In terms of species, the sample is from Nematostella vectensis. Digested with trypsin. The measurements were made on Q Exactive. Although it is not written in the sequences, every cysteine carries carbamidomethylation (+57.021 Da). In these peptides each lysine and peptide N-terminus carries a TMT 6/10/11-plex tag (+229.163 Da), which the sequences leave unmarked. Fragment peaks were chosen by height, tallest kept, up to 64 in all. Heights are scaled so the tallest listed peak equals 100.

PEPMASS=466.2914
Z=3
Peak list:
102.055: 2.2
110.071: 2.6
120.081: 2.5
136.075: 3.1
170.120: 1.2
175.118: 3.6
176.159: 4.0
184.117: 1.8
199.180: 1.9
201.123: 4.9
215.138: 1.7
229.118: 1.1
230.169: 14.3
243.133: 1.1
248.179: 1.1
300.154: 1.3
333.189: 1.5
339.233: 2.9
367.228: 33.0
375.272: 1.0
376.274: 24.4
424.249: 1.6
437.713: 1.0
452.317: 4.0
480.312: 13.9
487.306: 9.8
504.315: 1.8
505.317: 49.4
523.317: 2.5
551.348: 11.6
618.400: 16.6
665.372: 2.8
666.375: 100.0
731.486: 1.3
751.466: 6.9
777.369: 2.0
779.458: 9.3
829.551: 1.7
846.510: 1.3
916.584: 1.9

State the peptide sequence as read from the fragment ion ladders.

The precursor, m/z 466.2914 with charge state 3+, has neutral mass 1395.852 Da.

y ladder (C-terminus first), start = water + proton (19.018):
y1 376.274: +357.256 = K(+229.16)
y2 505.317: +129.043 = E
y3 618.400: +113.083 = L/I
y4 731.486: +113.086 = L/I
y5 846.510: +115.024 = D
Difference between MH+ and the last y ion: 550.35 = an unread stretch

Take a proton (1.007) as the start and read the b series from the N-terminus:
b1 367.228: +366.221 = H with the terminal +229.16
b2 480.312: +113.084 = L/I
b3 551.348: +71.036 = A
b4 666.375: +115.027 = D
b5 779.458: +113.083 = L/I
Subtracting water and the last b ion from MH+: 599.39 = an unread stretch

The sequence assigned to this spectrum is HIADIIEK, and its computed mass is 1395.849 Da. The steps do not tell L from I, so the letters chosen there are not shown by the ladders.

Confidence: 0.99
Peaks accounted for:
- 102.055: Imm-E
- 110.071: Imm-H
- 184.117: b1^2
- 201.123: int. DI-28
- 215.138: int. IE-28
- 229.118: int. DI
- 230.169: intact tag
- 243.133: int. IE
- 300.154: int. IAD
- 339.233: a1
- 367.228: b1
- 376.274: y1
- 452.317: a2
- 480.312: b2
- 487.306: y2-18
- 505.317: y2
- 551.348: b3
- 618.400: y3
- 666.375: b4
- 731.486: y4
- 751.466: a5
- 779.458: b5
- 846.510: y5